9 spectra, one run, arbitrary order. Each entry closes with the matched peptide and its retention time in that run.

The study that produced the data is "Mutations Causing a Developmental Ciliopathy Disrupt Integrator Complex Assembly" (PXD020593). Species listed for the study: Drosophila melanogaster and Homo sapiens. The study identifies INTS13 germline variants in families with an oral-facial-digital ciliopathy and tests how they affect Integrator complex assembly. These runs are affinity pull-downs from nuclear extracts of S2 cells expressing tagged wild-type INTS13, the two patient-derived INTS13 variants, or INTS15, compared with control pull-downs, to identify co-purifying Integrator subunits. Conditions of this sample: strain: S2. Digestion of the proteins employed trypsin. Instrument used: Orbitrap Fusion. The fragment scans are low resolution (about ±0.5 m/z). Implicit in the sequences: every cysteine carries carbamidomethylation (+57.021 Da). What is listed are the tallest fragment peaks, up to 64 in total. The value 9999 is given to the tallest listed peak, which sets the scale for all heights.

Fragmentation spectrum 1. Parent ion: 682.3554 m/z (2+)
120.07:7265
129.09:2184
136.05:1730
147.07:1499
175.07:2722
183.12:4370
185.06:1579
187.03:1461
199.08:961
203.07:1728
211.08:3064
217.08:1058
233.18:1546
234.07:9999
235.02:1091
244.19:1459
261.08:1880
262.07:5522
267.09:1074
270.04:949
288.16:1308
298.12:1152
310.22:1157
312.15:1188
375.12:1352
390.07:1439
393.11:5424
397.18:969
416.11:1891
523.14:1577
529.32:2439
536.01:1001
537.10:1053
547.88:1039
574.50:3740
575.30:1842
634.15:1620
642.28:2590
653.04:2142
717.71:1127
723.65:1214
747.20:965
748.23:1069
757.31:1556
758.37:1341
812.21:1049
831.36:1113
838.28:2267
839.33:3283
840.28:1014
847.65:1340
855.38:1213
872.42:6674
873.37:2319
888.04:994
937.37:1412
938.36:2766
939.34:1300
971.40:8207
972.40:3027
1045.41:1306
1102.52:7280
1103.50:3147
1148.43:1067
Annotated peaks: 175.07 (y1 +R), 288.16 (y2 +I), 416.11 (y3 +Q), 529.32 (y4 +L), 642.28 (y5 +I), 757.31 (y6 +D), 872.42 (y7 +D), 971.40 (y8 +V), 1102.52 (y9 +M), 262.07 (b2 +NF), 393.11 (b3 +M), 270.04 (y2-18), 855.38 (y7-17), 375.12 (b3-18), 234.07 (a2), 120.07 (imm F), 873.37 (y7 M+1), 972.40 (y8 M+1), 1103.50 (y9 M+1)
Proposed peptides:
- NFMVDDILQIR (99%)
RT (min): 32.1

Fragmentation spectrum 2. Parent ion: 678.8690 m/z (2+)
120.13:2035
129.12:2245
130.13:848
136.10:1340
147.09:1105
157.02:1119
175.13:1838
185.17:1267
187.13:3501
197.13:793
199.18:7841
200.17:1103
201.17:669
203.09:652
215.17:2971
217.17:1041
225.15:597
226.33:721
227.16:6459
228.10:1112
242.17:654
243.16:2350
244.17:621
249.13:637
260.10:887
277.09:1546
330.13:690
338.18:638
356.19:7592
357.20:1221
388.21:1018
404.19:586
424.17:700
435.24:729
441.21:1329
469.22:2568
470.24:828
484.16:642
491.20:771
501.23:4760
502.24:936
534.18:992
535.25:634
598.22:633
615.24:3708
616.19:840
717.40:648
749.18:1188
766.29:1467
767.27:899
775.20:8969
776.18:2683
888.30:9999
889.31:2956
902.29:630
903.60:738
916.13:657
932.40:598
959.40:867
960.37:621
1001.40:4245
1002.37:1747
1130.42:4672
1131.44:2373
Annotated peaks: 175.13 (y1 +R), 404.19 (y3 +TQ), 501.23 (y4 +P), 615.24 (y5 +N), 775.20 (y6 +C), 388.21 (y6(2+)), 888.30 (y7 +L), 1001.40 (y8 +I), 1130.42 (y9 +E), 227.16 (b2 +LL), 356.19 (b3 +E), 469.22 (b4 +I), 157.02 (y1-18), 484.16 (y4-17), 598.22 (y5-17), 338.18 (b3-18), 199.18 (a2), 441.21 (a4), 357.20 (b3 M+1), 470.24 (b4 M+1), 502.24 (y4 M+1), 616.19 (y5 M+1), 776.18 (y6 M+1), 889.31 (y7 M+1), 1002.37 (y8 M+1), 1131.44 (y9 M+1)
Proposed peptides:
- LLEILCNPTQR (99%)
RT (min): 24.8

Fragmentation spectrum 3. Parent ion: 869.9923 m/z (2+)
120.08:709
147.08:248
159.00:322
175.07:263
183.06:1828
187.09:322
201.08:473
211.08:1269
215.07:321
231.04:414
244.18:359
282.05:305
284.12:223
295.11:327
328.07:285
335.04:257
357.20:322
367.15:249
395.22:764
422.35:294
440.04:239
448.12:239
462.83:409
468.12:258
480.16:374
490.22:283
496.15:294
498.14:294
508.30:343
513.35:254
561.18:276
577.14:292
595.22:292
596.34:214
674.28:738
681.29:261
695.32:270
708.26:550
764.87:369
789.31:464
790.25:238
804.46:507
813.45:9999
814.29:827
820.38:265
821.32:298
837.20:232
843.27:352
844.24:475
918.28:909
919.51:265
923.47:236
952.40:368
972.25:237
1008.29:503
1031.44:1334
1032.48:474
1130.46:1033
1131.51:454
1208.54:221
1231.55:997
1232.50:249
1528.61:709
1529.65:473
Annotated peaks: 175.07 (y1 +R), 335.04 (y2 +C), 448.12 (y3 +I), 561.18 (y4 +I), 674.28 (y5 +L), 789.31 (y6 +D), 918.28 (y7 +E), 1031.44 (y8 +L), 1130.46 (y9 +V), 1231.55 (y10 +T), 1528.61 (y13 +PSI), 764.87 (y13(2+)), 813.45 (y14(2+) +P), 211.08 (b2 +IP), 395.22 (b4 +PS), 508.30 (b5 +I), 708.26 (b7 +TV), 821.32 (b8 +L), 490.22 (b5-18), 183.06 (a2), 367.15 (a4), 480.16 (a5), 790.25 (y6 M+1), 1032.48 (y8 M+1), 1131.51 (y9 M+1), 1232.50 (y10 M+1), 1529.65 (y13 M+1)
Proposed peptides:
- IPPSITVLEDLIICR (99%)
RT (min): 38.2

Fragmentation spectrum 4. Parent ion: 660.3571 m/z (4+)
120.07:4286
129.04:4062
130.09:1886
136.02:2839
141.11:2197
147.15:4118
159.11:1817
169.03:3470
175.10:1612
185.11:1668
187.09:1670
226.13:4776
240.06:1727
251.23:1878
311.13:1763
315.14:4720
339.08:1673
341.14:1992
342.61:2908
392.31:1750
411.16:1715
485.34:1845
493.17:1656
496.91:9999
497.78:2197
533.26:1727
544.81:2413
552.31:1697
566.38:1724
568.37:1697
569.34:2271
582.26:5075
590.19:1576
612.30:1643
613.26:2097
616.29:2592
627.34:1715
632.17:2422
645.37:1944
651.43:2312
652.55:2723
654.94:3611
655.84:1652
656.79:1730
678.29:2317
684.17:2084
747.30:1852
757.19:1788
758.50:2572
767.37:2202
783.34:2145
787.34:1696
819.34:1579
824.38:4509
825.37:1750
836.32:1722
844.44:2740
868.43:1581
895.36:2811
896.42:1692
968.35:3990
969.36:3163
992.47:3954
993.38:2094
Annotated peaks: 147.15 (y1 +K), 315.14 (y3 +PA), 582.26 (y6 +PGL), 767.37 (y9 +GGA), 824.38 (y10 +G), 895.36 (y11 +A), 992.47 (y12 +P), 496.91 (y12(2+)), 787.34 (y19(2+)), 613.26 (b5), 684.17 (b6 +A), 342.61 (b6(2+)), 783.34 (b7 +V), 392.31 (b7(2+)), 968.35 (b9 +AN), 533.26 (b10(2+) +P), 654.94 (b13(2+) +AAT), 411.16 (y4-17), 339.08 (b3-18), 758.50 (b16-18(2+)), 129.04 (a1 or y1-18), 836.32 (b8-18 or y20(2+)), 825.37 (y10 M+1), 896.42 (y11 M+1)
Proposed peptides:
- RAEQQAVANPAATPAGLPAGGGAPGLPAK (99%)
RT (min): 20.6

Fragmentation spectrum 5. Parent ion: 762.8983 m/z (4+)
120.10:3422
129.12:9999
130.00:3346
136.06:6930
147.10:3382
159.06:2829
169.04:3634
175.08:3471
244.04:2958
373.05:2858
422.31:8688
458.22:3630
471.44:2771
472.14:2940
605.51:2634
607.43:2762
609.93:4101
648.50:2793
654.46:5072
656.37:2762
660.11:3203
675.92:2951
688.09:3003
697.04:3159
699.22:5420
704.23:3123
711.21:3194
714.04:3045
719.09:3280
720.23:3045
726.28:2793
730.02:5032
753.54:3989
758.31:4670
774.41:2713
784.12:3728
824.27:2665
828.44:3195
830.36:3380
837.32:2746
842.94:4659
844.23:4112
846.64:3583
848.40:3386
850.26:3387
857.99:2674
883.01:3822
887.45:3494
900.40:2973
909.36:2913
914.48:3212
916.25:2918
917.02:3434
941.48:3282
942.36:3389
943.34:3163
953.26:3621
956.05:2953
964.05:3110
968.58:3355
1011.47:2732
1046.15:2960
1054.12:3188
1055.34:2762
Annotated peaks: 147.10 (y1 +K), 458.22 (y4 +PVD), 699.22 (y6 +LQ), 828.44 (y7 +E), 1054.12 (y19(2+)), 857.99 (y23(3+)), 175.08 (b3(2+) +KGY), 607.43 (b5 +EE), 422.31 (b7(2+) +VH), 942.36 (b8 +V), 472.14 (b8(2+)), 774.41 (b14(2+)), 660.11 (b18(3+)), 784.12 (b21(3+) +NEE), 244.04 (y2-18), 1011.47 (a9), 758.31 (parent-18(4+)), 120.10 (imm F), 136.06 (imm Y)
Proposed peptides:
- KGYEEVHVPALKPVPFDANEELQPVDK (99%)
RT (min): 24.1

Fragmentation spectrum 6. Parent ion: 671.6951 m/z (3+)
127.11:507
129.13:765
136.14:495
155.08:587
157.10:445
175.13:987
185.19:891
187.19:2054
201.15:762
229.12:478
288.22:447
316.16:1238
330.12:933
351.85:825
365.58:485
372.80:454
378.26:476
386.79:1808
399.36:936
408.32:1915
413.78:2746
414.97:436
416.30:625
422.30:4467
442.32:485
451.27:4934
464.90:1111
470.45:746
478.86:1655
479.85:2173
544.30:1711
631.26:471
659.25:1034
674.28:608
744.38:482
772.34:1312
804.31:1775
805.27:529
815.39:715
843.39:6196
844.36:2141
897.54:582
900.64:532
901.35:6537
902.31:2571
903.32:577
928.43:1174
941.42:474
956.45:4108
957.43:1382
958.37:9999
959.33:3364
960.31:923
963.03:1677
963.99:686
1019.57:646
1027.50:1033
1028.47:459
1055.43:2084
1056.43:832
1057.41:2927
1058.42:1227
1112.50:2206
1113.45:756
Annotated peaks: 175.13 (y1 +R), 288.22 (y2 +L), 416.30 (y3 +Q), 544.30 (y4 +Q), 804.31 (y6 +ME), 901.35 (y7 +P), 451.27 (y7(2+)), 958.37 (y8 +G), 479.85 (y8(2+)), 1057.41 (y9 +V), 659.25 (b5), 330.12 (b5(2+)), 772.34 (b6 +L), 386.79 (b6(2+)), 843.39 (b7 +A), 422.30 (b7(2+)), 956.45 (b8 +L), 478.86 (b8(2+)), 1055.43 (b9 +V), 1112.50 (b10 +G), 157.10 (y1-18), 941.42 (y8-17), 631.26 (a5), 815.39 (a7), 805.27 (y6 M+1), 844.36 (b7 M+1), 902.31 (y7 M+1), 957.43 (b8 M+1), 959.33 (y8 M+1), 1056.43 (b9 M+1), 1058.42 (y9 M+1), 1113.45 (b10 M+1)
Proposed peptides:
- QRNPYLALVGPMEQQLR (98%)
RT (min): 26.4

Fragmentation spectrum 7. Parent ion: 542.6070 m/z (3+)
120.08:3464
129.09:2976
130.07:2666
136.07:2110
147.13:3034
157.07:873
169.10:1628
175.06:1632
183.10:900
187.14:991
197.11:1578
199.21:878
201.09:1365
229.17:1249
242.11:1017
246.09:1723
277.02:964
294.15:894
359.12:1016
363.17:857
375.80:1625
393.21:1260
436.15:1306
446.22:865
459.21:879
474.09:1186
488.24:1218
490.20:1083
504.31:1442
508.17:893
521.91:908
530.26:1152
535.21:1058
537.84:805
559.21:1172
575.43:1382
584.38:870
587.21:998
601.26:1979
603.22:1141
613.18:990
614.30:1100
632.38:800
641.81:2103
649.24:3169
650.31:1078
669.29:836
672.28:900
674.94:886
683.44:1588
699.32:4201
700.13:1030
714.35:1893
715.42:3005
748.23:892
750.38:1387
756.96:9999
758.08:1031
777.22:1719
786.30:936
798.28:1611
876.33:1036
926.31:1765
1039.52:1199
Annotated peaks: 147.13 (y1 +K), 246.09 (y2 +V), 393.21 (y3 +F), 669.29 (y5 +FE), 798.28 (y6 +E), 926.31 (y7 +K), 1039.52 (y8 +L), 584.38 (y9(2+) +Q), 641.81 (y10(2+) +D), 699.32 (y11(2+) +D), 756.96 (y12(2+) +D), 459.21 (b4), 587.21 (b5 +Q), 129.09 (y1-18), 201.09 (a2), 120.08 (imm F)
Proposed peptides:
- IDDDQLKEFEFVK (99%)
RT (min): 25.4

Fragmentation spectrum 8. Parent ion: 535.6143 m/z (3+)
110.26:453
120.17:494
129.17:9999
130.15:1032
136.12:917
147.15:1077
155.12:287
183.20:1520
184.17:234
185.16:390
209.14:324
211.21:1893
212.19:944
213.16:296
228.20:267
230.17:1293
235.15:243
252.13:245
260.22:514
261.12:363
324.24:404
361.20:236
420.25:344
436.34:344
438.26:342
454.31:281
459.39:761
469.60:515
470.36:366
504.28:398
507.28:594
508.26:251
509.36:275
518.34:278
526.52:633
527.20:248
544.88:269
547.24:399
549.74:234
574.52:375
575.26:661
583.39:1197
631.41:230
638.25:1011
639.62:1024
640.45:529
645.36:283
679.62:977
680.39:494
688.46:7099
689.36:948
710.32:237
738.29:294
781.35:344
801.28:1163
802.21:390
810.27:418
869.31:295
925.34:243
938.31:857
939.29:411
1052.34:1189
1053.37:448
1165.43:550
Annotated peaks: 147.15 (y1 +K), 260.22 (y2 +L), 420.25 (y3 +C), 507.28 (y4 +S), 638.25 (y5 +M), 801.28 (y6 +Y), 938.31 (y7 +H), 469.60 (y7(2+)), 1052.34 (y8 +N), 1165.43 (y9 +I), 583.39 (y9(2+)), 639.62 (y10(2+) +L), 688.46 (y11(2+) +P), 230.17 (b2 +TK), 549.74 (b9(2+)), 129.17 (y1-18), 679.62 (y11-18(2+) or y11-17(2+)), 136.12 (imm Y), 508.26 (y4 M+1), 802.21 (y6 M+1), 939.29 (y7 M+1), 1053.37 (y8 M+1)
Proposed peptides:
- TKPLINHYMSCLK (99%)
RT (min): 15.9

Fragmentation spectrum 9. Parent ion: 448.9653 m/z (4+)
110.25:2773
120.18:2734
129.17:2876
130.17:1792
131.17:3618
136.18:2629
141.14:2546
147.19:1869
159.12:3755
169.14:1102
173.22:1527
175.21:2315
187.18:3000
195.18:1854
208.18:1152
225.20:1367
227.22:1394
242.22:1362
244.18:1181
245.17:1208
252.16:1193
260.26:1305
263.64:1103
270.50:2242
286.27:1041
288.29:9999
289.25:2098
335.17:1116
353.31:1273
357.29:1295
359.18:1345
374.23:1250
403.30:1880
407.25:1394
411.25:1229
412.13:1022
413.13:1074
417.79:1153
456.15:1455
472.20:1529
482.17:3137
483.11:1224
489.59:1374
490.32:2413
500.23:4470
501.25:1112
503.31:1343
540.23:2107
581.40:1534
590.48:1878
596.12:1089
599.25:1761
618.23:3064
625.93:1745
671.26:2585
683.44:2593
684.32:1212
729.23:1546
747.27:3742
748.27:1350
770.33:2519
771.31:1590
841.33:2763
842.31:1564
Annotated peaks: 175.21 (y1 +R), 288.29 (y2 +L), 403.30 (y3 +D), 540.23 (y4 +H), 671.26 (y5 +M), 770.33 (y6 +V), 841.33 (y7 +A), 590.48 (y10(2+) +SNH), 625.93 (y11(2+) +A), 683.44 (y12(2+) +D), 242.22 (b2 +LQ), 618.23 (b12-18(2+)), 771.31 (y6 M+1), 842.31 (y7 M+1)
Proposed peptides:
- LQGEDASNHAVMHDLR (99%)
RT (min): 13.3